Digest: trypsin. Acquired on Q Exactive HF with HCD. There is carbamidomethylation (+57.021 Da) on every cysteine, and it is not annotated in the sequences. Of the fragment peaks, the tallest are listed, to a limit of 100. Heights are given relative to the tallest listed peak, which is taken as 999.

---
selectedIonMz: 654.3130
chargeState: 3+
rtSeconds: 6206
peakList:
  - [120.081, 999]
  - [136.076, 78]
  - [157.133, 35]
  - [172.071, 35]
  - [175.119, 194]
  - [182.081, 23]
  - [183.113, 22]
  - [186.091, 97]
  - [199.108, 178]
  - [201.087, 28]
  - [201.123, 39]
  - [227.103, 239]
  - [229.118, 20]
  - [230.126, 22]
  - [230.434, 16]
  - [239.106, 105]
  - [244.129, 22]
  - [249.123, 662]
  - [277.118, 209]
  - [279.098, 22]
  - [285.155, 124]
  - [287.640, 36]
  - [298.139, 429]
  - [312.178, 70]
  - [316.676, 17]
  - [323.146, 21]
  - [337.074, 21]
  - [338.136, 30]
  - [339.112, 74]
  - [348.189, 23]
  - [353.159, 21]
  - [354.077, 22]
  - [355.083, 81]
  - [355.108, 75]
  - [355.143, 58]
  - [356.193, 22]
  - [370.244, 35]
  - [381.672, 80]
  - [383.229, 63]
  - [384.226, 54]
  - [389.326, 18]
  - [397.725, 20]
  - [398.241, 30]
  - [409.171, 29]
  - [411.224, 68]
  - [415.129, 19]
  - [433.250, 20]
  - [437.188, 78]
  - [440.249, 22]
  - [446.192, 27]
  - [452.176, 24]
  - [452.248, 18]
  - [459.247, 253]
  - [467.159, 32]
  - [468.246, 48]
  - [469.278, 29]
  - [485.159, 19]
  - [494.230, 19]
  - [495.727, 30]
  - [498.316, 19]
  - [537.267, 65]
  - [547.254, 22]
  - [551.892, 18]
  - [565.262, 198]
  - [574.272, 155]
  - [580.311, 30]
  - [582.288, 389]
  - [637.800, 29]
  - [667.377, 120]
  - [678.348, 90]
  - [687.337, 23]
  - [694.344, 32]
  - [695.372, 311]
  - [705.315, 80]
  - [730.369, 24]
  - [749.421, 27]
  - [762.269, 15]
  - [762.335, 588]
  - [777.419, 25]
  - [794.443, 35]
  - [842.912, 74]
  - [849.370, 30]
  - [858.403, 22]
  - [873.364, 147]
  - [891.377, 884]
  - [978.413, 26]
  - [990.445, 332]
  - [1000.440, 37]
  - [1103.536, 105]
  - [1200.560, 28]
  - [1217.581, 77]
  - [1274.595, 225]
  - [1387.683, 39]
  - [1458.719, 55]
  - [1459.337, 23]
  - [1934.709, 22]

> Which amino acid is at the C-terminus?
Arginine, i.e. R.

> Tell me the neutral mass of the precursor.
The neutral mass is 1959.917 Da, from (m/z − 1.00728) × 3.

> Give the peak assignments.
imm F at 120.081; y7 at 891.377; a2 at 249.123; y6 at 762.335; internal PEA at 298.139; internal PEALGN at 582.288; y8 at 990.445; y3 at 459.247; internal EP at 227.103; y11 at 1274.595; b2 at 277.118; y1 at 175.119; internal EP-CO at 199.108; y4 at 574.272; y7-H2O at 873.364; internal LGN at 285.155; y9 at 1103.536; y5 at 705.315; y6(2+) at 381.672; y7-H2O(2+) at 437.188; y10 at 1217.581; y15(2+) at 842.912; y2 at 312.178; internal PEAL at 411.224; y13 at 1458.719; internal GNLV at 384.226; internal PEALG at 468.246; internal VE-CO at 201.123; y4(2+) at 287.640; internal GN at 172.071; y12(2+) at 694.344; y8(2+) at 495.727; internal LGNL at 398.241; y11(2+) at 637.800; internal EA at 201.087; y10-NH3 at 1200.560; y7(2+) at 446.192; b6 at 687.337; b8 at 858.403; y3(2+) at 230.126; internal ALGN at 356.193; y5(2+) at 353.159; internal VE at 229.118

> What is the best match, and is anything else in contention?
FEPEALGNLVEGMDFHR (prob. 99%)

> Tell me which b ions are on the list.
b2, b6 and b8.

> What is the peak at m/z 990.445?
m/z 990.445 is due to y8, that is, the last 8 residues (VEGMDFHR), charge 1+.